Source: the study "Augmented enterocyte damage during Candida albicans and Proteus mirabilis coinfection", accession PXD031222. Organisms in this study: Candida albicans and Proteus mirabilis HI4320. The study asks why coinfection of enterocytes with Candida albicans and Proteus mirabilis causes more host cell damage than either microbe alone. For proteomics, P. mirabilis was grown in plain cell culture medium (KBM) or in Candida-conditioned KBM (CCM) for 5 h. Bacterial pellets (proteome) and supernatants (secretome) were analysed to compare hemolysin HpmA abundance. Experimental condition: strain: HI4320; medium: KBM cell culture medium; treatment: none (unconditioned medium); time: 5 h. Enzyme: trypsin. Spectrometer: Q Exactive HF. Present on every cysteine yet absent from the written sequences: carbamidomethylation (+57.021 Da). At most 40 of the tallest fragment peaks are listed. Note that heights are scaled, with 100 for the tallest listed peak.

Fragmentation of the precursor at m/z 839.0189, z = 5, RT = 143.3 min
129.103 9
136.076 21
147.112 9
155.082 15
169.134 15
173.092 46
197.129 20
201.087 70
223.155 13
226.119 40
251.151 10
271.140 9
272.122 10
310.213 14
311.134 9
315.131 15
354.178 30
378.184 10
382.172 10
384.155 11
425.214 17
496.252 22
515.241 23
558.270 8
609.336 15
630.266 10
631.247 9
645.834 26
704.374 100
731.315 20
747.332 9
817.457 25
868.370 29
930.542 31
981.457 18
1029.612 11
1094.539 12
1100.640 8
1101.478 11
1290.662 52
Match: AEAPQQAAILGAISGAHHVHQMAEYYGVPVILHTDHCAK
Est. probability: 90%
Close rivals: -
Chemical formula: C185H284N54O54S2 | Calculated mass: 4190.0578 Da | Mass error: +0.1 ppm | Share of listed intensity explained: 69% | Protein match: Fructose-bisphosphate aldolase (fbaA, B4EUH9) | Organism: Proteus mirabilis | Order taken from the database: A1-E2, P4-V28, P29-V30, C37-A38
Interpreted peaks:
201.087 → b2
1290.662 → y11
173.092 → a2
226.119 → int PQ
354.178 → int PQQ
868.370 → y7
645.834 → y11++
515.241 → y4
496.252 → int PQQAA
136.076 → imm. Y
731.315 → y6
197.129 → int VP
981.457 → y8
425.214 → int APQQ
609.336 → int PQQAAI
169.134 → int VP-CO
310.213 → int PVI
223.155 → int LH-CO
1094.539 → y9
384.155 → int YYG
378.184 → y3
272.122 → b3
251.151 → int LH
630.266 → y5
129.103 → y1-H2O
147.112 → y1
271.140 → int QAA